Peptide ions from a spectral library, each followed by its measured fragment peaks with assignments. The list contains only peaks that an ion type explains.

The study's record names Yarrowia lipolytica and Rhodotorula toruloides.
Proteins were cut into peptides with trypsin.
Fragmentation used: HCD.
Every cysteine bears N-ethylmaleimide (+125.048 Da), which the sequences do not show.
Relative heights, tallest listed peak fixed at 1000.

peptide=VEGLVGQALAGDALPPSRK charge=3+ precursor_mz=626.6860
143.117  24 int GL-28, 171.112  21 int GL, 186.087  24 int GQ
201.123  324 a2, 229.118  282 b2, 244.093  21 int AGD
257.125  40 int GQA, 270.182  21 int GLV, 285.156  23 int VGQ
286.140  236 b3, 292.680  142 y5(2+), 300.156  47 int EGL
371.229  127 a4, 399.224  140 b4, 438.246  26 int PPSR
487.299  71 y4, 498.290  36 b5, 506.284  22 y10(2+)
562.827  34 y11(2+), 567.318  18 y5-17, 584.352  715 y5
598.344  71 y12(2+), 662.371  32 y13(2+), 666.338  17 b7-17
690.883  668 y14(2+), 697.435  51 y6, 731.909  17 y15-17(2+)
740.417  571 y15(2+), 754.403  41 b8, 768.470  93 y7
796.958  51 y16(2+), 816.461  18 y17-18(2+), 825.469  1000 y17(2+)
867.494  18 b9, 880.982  19 y18-18(2+), 883.493  52 y8
889.991  240 y18(2+), 938.521  18 b10, 940.519  185 y9
1011.555  172 y10, 1110.575  26 b12, 1124.637  75 y11
1163.609  17 b13-18, 1181.616  50 b13, 1195.670  78 y12
1380.749  25 y14
P(correct): 0.99

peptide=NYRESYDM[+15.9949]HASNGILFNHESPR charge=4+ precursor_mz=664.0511
110.070  209 imm H, 120.080  116 imm F, 136.075  53 imm Y
175.117  51 y1, 250.118  42 a2, 313.155  109 y5(2+)
359.204  132 y3, 443.710  61 y7(2+), 488.245  178 y4
526.932  94 y14(3+), 548.281  128 y9-17(2+), 575.943  242 y15(3+)
606.739  109 b9(2+), 625.305  136 y5, 642.263  144 b10(2+)
648.053  1000 parent-64(4+), 648.305  444 parent-64(4+) 13C, 659.549  147 parent-18(4+)
659.796  370 parent-17(4+), 677.332  55 y12-17(2+), 685.845  165 y12(2+)
721.365  250 y13(2+), 771.308  400 b13(2+), 789.891  101 y14(2+)
827.851  235 b14(2+), 884.392  249 b15(2+), 886.417  171 y7
928.380  349 b7, 982.466  55 y8-17, 999.496  106 y8
1011.411  96 b8-64, 1014.949  74 b17(2+)
P(correct): 0.99

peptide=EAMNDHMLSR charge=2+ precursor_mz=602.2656
110.071  32 imm H, 158.092  15 y1-17, 173.092  80 a2
175.119  94 y1, 183.076  48 b2-18, 201.087  111 b2
245.123  18 y2-17, 246.090  27 int MN, 262.151  86 y2
314.117  39 b3-18, 322.171  61 y5(2+), 332.126  18 b3
361.116  18 int MND, 375.235  109 y3, 379.684  32 y6(2+)
428.196  20 y7-17(2+), 436.706  105 y7(2+), 493.217  15 y8-18(2+)
493.712  15 y8-17(2+), 502.226  291 y8(2+), 506.276  168 y4
537.744  156 y9(2+), 593.260  1000 parent-18(2+), 593.755  201 parent-17(2+)
643.334  210 y5, 670.262  24 a6, 680.245  53 b6-18
698.256  24 b6, 758.361  159 y6, 811.281  34 b7-18
829.297  24 b7, 855.382  26 y7-17, 872.402  245 y7
924.365  23 b8-18, 942.387  31 b8, 1003.439  125 y8
1011.403  19 b9-18
P(correct): 0.99